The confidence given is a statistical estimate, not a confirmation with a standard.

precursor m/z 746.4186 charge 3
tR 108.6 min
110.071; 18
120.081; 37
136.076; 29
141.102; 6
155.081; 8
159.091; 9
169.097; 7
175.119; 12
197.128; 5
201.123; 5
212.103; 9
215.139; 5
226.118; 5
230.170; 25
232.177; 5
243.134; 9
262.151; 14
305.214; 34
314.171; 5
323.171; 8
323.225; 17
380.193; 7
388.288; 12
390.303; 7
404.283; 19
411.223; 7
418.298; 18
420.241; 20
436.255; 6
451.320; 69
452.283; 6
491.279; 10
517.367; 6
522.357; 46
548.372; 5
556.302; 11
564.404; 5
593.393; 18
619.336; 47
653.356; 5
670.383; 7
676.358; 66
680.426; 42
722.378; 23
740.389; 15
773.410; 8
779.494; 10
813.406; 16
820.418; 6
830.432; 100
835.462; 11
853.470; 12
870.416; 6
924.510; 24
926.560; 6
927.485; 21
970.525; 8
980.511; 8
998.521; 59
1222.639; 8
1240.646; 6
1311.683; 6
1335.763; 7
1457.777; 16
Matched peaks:
120.081 → imm. F
141.102 → PA-CO internal
155.081 → GP internal
169.097 → PA internal
212.103 → GPG internal
215.139 → LE-CO internal
226.118 → GPA internal
243.134 → LE internal
305.214 → whole tag
314.171 → ALE internal
323.171 → PGPA internal
411.223 → PALE internal
420.241 → b1
436.255 → PGPAL internal
451.320 → y1
491.279 → b2
522.357 → y2
593.393 → y3
619.336 → b3
676.358 → b4
680.426 → y4
773.410 → b5
779.494 → y5
813.406 → b6-NH3
830.432 → b6
926.560 → y6
927.485 → b7
970.525 → a8
980.511 → b8-H2O
998.521 → b8
1222.639 → b10-H2O
1240.646 → b10
1311.683 → b11
Proposed peptide: [+304.2071]-DAQGPGPALEAFVSAAK[+304.2071]
Confidence: secure
Monoisotopic mass: 2236.2349 Da; Error: -0.4 ppm; Explained intensity: 66%; Backbone bonds with an ion: 15 of 16; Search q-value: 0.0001; Species: Mus musculus; Precursor neutral mass: 2236.234 Da

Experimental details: The sample originates from Mus musculus. The sample: material: chondrocytes; extract: total protein (unenriched); fraction: 07. Peptides were generated by digestion with trypsin. Mass spectrometer used: Orbitrap Fusion Lumos.